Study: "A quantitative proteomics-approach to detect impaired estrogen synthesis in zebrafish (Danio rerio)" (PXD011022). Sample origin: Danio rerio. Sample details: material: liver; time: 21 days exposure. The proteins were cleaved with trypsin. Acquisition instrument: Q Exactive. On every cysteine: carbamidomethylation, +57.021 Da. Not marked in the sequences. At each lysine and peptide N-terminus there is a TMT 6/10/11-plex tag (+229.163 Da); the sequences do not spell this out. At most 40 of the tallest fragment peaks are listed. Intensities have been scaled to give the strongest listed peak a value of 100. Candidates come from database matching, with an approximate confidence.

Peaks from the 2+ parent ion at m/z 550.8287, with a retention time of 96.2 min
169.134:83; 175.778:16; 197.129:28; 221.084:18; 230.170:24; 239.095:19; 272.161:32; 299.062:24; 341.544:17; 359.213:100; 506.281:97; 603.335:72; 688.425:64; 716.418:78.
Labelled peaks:
ion	m/z
y3	272.161
b1	359.213
b2	506.281
b3	603.335
b4	716.418
a4	688.425
int PV-CO	169.134
int PV	197.129
cleaved tag	230.170
Peptide matches:
1. EFPLIPVG (high, 99%)
PTMs: only the fixed ones; Error: -4.7 ppm; Explained intensity: 86%; Bonds covered: 5 of 7; Protein: Catalase (cat, Q9PT92); Protein positions: 307-314; Observed mass: 1099.643 Da; Peptide ends: one end was not made by the enzyme